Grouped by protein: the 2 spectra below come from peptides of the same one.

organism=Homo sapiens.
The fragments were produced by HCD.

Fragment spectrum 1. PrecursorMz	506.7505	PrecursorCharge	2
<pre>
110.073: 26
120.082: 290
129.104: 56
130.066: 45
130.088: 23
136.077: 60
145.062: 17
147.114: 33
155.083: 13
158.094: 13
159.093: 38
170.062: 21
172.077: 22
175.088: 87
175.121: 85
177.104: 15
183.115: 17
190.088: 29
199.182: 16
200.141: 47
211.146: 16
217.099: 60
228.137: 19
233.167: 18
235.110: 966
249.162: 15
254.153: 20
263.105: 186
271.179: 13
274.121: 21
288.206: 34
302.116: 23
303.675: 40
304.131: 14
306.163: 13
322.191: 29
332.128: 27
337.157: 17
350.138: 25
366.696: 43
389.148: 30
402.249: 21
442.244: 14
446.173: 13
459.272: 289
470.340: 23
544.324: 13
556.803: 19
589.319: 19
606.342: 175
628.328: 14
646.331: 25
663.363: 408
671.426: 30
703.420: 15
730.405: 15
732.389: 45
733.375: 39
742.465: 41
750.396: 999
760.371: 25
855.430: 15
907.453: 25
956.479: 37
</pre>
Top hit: DFSGFGNLR (confidence 99%)
Ions assigned:
  120.08 immonium F
  145.06 internal-SG
  158.09 y1-NH3+
  175.12 y1+
  200.14 internal-NL-CO
  228.14 internal-NL
  235.11 a2+
  263.11 b2+
  271.18 y2-NH3+
  288.21 y2+
  303.68 y5++
  332.13 b3-H2O+
  350.14 b3+
  366.70 y7-H2O++
  389.15 b4-H2O+
  402.25 y3+
  442.24 y4-NH3+
  459.27 y4+
  589.32 y5-NH3+
  606.34 y5+
  646.33 y6-NH3+
  663.36 y6+
  732.39 y7-H2O+
  733.38 y7-NH3+
  750.40 y7+

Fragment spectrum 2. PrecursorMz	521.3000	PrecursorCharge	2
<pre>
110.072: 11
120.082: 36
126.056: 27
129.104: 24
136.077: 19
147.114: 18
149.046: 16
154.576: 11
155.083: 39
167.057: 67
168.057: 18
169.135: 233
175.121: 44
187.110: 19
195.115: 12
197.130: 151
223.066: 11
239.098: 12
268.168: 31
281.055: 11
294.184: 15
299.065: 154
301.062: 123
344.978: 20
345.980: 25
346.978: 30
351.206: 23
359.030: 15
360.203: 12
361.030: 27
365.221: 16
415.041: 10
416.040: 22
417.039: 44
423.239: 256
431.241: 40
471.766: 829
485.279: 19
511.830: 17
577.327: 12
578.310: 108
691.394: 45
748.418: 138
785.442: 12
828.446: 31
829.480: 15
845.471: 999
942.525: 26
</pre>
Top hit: VPPGLFANAR (confidence 99%)
Ions assigned:
  120.08 immonium F
  155.08 internal-PG
  169.14 a2+
  175.12 y1+
  195.12 internal-PP
  197.13 b2+
  268.17 internal-PGL
  294.18 b3+
  351.21 b4+
  360.20 y3+
  365.22 internal-PPGL
  423.24 y8++
  431.24 y4+
  471.77 y9++
  578.31 y5+
  691.39 y6+
  748.42 y7+
  828.45 y8-NH3+
  845.47 y8+
  942.53 y9+

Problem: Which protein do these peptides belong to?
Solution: Transforming growth factor beta activator LRRC33 (NRROS, Q86YC3).

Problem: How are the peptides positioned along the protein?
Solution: VPPGLFANAR (417-426), DFSGFGNLR (531-539).

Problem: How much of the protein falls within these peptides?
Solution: Coverage by residue: 19 of 692 (3%).